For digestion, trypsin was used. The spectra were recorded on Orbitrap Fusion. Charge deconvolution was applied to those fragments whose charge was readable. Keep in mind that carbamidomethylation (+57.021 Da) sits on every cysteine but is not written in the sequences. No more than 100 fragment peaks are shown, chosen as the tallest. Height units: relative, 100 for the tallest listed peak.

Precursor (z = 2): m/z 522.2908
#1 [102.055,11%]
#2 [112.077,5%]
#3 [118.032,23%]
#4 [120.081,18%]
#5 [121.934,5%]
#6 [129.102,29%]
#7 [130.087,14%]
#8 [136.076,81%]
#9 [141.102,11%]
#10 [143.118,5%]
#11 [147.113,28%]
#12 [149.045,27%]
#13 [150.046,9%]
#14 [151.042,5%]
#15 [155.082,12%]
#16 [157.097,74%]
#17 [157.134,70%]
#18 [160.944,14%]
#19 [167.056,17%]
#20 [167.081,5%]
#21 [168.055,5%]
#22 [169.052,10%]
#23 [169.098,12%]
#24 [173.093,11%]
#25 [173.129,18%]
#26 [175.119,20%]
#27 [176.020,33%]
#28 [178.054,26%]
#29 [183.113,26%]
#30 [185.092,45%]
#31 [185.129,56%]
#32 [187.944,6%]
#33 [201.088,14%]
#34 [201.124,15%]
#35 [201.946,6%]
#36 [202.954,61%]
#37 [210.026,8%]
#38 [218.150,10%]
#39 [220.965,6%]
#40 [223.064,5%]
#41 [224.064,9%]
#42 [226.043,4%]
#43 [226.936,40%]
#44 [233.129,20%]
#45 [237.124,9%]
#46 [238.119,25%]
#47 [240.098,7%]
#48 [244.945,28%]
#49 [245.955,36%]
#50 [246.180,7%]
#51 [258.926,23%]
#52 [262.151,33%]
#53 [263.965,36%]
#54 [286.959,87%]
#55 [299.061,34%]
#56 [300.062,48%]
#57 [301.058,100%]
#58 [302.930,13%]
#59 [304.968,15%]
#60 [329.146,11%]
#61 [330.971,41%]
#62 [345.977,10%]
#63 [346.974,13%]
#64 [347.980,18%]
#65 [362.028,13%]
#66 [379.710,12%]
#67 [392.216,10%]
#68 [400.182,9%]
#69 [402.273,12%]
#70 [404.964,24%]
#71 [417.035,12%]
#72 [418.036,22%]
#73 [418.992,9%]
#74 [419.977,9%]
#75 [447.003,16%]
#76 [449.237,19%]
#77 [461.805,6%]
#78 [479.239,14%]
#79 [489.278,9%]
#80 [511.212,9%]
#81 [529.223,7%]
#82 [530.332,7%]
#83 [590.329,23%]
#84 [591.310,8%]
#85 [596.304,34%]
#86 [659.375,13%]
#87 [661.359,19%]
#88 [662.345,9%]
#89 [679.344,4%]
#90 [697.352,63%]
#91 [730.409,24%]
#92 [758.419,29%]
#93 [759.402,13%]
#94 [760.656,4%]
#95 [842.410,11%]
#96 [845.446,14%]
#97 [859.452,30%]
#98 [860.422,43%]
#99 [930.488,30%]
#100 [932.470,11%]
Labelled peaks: a(2) at 157.134, b(2) at 185.129, y(9) at 930.488, y(8) at 859.452, y(1)-H2O at 129.102, y(1) at 147.113, y(7) at 730.409, y(2)-NH3 at 201.124, y(1)-NH3 at 130.087, y(6) at 659.375, y(4) at 402.273, imm(E) at 102.055, y(2) at 218.150, y(5) at 530.332
Top hit: LAEAEQALAK - confident
Modifications: none; Molecular formula: C45H78N12O16; Monoisotopic mass: 1042.5659 Da; Backbone bonds with an ion: 8 of 9; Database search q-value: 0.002